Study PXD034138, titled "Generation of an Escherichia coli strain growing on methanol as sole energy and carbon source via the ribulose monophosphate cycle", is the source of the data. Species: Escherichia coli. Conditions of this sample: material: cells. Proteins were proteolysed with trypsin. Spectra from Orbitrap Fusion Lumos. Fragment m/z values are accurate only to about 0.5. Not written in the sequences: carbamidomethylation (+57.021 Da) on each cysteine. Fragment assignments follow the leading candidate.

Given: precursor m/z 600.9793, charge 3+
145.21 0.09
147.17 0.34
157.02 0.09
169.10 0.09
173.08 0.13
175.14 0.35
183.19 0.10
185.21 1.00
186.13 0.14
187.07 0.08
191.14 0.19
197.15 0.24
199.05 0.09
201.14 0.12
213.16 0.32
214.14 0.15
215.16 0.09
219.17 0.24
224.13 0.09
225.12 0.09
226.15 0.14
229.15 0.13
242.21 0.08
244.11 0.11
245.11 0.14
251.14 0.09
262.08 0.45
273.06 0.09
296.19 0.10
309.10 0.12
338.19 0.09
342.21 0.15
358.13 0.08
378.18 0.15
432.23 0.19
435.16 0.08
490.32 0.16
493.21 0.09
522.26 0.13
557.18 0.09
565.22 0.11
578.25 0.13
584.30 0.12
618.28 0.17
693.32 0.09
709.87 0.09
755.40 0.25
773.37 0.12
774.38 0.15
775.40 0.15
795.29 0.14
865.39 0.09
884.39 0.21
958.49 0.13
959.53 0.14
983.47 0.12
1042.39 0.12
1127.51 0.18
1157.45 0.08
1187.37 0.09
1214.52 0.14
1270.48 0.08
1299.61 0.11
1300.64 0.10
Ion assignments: 185.21: b2, 147.17: y1, 226.15: y2-H2O, 244.11: y2, 1299.61: y12, 296.19: b3-H2O, 1300.64: y12 iso1, 865.39: y16++
Interpretation: ALESTELLAENSADLPK
Estimated confidence: 70%
Observed mass: 1799.916 Da